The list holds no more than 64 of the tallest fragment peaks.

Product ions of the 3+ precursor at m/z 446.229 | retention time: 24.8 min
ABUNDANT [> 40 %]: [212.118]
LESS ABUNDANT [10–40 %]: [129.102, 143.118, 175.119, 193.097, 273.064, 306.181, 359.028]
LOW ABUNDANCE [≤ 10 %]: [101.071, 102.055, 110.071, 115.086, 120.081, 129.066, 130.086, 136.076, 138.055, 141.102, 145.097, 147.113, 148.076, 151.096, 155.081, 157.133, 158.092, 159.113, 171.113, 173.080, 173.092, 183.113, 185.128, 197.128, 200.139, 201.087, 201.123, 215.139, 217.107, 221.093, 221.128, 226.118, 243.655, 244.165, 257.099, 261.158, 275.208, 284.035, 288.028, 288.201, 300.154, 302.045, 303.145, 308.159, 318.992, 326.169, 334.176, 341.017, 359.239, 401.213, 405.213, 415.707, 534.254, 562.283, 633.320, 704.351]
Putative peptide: (+57.02)-YLAEVAAGDDKK [0.75]; alternatively something else [0.25]
Matched peaks: 193.097 a1 | 129.102 y1-H2O | 306.181 a2 | 136.076 Imm-Y | 147.113 y1 | 334.176 b2 | 633.320 b5 | 562.283 y5 | 534.254 b4 | 275.208 y2 | 130.086 y1-NH3 | 405.213 b3 | 221.093 b1 | 102.055 Imm-E | 308.159 y6-H2O 2+ | 300.154 int(AEV)

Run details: Protein digestion was performed with trypsin. The peptide ions were fragmented by HCD.